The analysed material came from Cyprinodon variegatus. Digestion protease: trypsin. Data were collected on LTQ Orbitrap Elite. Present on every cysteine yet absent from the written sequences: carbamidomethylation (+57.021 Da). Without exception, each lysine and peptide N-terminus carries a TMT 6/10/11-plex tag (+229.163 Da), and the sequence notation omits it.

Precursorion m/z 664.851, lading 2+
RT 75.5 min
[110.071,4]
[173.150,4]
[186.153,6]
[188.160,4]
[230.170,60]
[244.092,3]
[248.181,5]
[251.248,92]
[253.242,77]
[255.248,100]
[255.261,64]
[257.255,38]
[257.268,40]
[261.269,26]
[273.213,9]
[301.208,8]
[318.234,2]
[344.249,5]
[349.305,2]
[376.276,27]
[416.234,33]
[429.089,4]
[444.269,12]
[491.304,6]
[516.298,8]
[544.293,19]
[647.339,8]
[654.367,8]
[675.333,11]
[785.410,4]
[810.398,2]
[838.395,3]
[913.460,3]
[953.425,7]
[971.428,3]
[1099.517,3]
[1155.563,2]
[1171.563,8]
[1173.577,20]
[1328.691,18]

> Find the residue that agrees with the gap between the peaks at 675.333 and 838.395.
The peaks are 163.062 apart, matching tyrosine (Y) with residue mass 163.063.

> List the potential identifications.
ADQMYDK
Match confidence: high, 99%

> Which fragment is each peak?
cleaved tag (230.170); b2 (416.234); y1 (376.276); b3 (544.293); p (1328.691); b4 (675.333); a1 (273.213); y3 (654.367); b1 (301.208); a4 (647.339); a3 (516.298); b6 (953.425); y2 (491.304); y4 (785.410); b5 (838.395); y5 (913.460); a5 (810.398)

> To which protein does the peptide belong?
Mitochondrial import receptor subunit TOM70 (A0A3Q2E7Z0), residues 465 to 471 (other genes whose proteins hold it: 1).

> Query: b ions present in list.
b1, b2, b3, b4, b5 and b6.

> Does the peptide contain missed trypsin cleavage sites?
The peptide contains none.

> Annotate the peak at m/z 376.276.
Ion y1 is the peak at m/z 376.276: the last residue (K), charge 1+.